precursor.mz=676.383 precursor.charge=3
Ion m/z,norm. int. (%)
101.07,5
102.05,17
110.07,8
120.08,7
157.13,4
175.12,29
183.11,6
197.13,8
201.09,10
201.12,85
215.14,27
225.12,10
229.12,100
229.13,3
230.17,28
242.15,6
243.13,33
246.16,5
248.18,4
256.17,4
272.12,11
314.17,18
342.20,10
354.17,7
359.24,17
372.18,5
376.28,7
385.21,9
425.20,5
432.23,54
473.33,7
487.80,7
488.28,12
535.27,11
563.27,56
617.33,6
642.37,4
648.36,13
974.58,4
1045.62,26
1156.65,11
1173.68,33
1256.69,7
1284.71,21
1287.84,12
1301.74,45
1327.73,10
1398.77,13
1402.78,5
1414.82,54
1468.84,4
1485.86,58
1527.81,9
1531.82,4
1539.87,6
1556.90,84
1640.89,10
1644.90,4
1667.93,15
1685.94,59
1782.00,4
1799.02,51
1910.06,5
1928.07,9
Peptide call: VELEAALQQAK[TMT6plex]EELAR - confident, 99%
Mods: a TMT 6/10/11-plex tag on K11; Theoretical neutral mass: 2026.1262 Da; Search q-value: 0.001; From protein: Keratin, type II cytoskeletal 4 (KRT4, P19013); Protein positions: 402-417; Taxon: Homo sapiens; Measured neutral mass: 2026.127 Da; Residues whose order the peaks leave open: none
Fragment matches: 101.07 Q immonium | 102.05 E immonium | 175.12 y1 | 201.09 internal-EA | 201.12 a2 | 215.14 internal-EL-CO | 225.12 internal-EL-H2O | 229.12 b2 | 229.13 y2-NH3 | 230.17 tag ion | 242.15 internal-LQ | 243.13 internal-EL | 246.16 y2 | 256.17 internal-AAL | 272.12 internal-EAA | 314.17 internal-LEA | 342.20 b3 | 354.17 internal-ELE-H2O | 359.24 y3 | 372.18 internal-ELE | 385.21 internal-LEAA | 487.80 y6^2 | 488.28 y4 | 617.33 y5 | 642.37 y9-H2O^2 | 974.58 y6 | 1045.62 y7 | 1156.65 y8-NH3 | 1173.68 y8 | 1284.71 y9-NH3 | 1301.74 y9 | 1414.82 y10 | 1468.84 y11-NH3 | 1485.86 y11 | 1539.87 b12 | 1556.90 y12 | 1667.93 y13-H2O | 1685.94 y13 | 1782.00 b14 | 1799.02 y14 | 1910.06 y15-H2O | 1928.07 y15

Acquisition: Sample from Homo sapiens. Pilot study mapping proteome and phosphoproteome changes in Barrett's esophagus lesions versus paired adjacent normal squamous tissue and biopsies from non-Barrett's patients. Two cohorts of ten biopsies each (discovery, deeply fractionated; validation, shallow) were TMT-multiplexed, with phosphopeptide enrichment. Experimental condition: material: esophageal biopsy; multiplexed: Barrett's esophagus, paired adjacent normal and non-Barrett's control biopsies. Proteolysis: trypsin. Instrument of acquisition: Q Exactive HF-X. Charge deconvolution was applied to those fragments whose charge was readable.